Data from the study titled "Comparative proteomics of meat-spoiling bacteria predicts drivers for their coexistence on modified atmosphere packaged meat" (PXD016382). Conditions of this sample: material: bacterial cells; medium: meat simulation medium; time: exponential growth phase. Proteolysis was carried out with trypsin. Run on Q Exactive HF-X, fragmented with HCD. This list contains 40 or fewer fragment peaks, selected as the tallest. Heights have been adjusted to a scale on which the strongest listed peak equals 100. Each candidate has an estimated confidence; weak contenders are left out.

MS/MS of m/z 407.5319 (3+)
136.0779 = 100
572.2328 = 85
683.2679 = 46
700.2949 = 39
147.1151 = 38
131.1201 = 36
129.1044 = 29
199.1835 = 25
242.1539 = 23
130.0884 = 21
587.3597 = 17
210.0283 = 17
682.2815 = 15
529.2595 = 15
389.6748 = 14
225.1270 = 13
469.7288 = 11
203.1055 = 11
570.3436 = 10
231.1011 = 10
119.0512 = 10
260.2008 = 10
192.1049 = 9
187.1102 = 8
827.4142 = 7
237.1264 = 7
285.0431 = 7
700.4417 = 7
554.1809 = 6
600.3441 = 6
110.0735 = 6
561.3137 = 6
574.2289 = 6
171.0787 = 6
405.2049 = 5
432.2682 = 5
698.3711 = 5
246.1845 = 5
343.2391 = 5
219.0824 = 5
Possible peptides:
* YTEEHEWVK [almost certain]
Modified residues: none
Mass error: +18.7 ppm
Explained intensity: 37%
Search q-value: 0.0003
Species: Brochothrix thermosphacta
Peak assignments: y1+ +K = 147.1151; y2+ +V = 246.1845; y3+ +W = 432.2682; y4+ +E = 561.3137; y5+ +H = 698.3711; y6+ +E = 827.4142; y8++ +TE = 529.2595; y1-H2O+ = 129.1044; y1-NH3+ = 130.0884; y6-H2O++ = 405.2049; y7-H2O++ = 469.7288; a2+ = 237.1264; imm H = 110.0735; imm Y = 136.0779